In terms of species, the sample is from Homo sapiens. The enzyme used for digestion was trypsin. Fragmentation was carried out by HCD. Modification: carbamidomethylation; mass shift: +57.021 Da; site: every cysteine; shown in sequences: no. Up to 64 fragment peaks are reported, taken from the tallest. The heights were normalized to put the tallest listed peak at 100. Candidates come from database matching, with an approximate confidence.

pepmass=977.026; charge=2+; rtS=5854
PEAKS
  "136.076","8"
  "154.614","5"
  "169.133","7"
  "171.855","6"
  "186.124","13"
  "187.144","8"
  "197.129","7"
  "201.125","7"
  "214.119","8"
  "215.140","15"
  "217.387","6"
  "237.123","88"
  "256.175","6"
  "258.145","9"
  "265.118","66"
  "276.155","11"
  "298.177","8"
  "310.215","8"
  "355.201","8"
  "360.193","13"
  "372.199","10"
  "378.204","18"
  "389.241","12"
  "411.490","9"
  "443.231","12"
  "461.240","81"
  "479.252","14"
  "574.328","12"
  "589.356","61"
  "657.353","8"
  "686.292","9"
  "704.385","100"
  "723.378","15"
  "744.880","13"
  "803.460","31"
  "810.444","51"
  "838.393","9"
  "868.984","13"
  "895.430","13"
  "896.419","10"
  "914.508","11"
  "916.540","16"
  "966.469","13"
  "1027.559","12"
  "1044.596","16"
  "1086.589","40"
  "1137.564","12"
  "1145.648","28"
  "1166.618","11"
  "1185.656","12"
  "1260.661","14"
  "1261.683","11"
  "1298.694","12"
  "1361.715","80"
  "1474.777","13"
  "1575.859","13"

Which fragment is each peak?
y2 +EK 276.155; y3 +L 389.241; y5 +SL 589.356; y6 +N(+0.98) 704.385; y7 +V 803.460; y8 +L 916.540; y9 +Q 1044.596; y10 +T 1145.648; y11 +D 1260.661; y12 +T 1361.715; y14 +TI 1575.859; b2 +TY 265.118; b3 +L 378.204; b4 +T 479.252; y2-H2O 258.145; y9-NH3 1027.559; b3-H2O 360.193; b4-H2O 461.240; b5-H2O 574.328; a2 237.123; int LT-CO 187.144; int LT-H2O 197.129; int SL 201.125; int LT 215.140; immonium Y 136.076

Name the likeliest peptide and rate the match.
{"TYLTITDTQLVN(+0.98)SLLEK": "99%"}